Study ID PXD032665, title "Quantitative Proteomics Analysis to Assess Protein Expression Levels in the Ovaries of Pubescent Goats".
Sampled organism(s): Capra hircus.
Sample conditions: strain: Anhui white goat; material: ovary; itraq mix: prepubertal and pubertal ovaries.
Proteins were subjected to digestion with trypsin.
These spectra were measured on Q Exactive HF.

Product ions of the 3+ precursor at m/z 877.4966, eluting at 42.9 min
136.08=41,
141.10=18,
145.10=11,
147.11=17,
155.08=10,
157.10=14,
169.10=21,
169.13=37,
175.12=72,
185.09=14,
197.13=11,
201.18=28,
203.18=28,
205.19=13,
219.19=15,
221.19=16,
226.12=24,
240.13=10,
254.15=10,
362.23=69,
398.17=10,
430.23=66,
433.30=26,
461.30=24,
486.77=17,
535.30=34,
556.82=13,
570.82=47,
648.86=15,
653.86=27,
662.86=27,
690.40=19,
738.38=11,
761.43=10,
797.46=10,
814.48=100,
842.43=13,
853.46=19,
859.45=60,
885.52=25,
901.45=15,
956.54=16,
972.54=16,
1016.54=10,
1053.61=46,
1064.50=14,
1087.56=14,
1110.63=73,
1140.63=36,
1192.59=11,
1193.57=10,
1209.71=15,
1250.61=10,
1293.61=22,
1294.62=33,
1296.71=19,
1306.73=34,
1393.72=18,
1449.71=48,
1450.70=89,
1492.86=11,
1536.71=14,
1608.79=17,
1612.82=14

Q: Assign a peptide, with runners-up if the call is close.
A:
  (+304.21)-GERPDLPAPSPVGPAAPSTLQLR	probable

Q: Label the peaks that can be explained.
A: 814.48 y7 | 1110.63 y11 | 175.12 y1 | 362.23 b1 | 430.23 b5^2 | 859.45 b5 | 570.82 b8^2 | 1053.61 y10 | 169.13 internal PV-28 | 1140.63 b8 | 1306.73 y13 | 535.30 b7^2 | 653.86 b10-18^2 | 662.86 b10^2 | 885.52 y8 | 226.12 internal GPA | 169.10 internal PA | 486.77 b6^2 | 956.54 y9 | 972.54 b6 | 1209.71 y12 | 157.10 internal VG | 185.09 internal PS | 842.43 b5-17 | 197.13 internal PV | 155.08 internal GP | 797.46 y7-17 | 240.13 internal PAA | 254.15 internal PVG
Another precursor seems to contribute: (+304.21)-GVTQYYAYVTER, 2+, precursor 877.45. Ions: 461.30 b2 | 690.40 b4 | 738.38 y6 | 1016.54 b6 | 1064.50 y8 | 1087.56 b7 | 1293.61 y10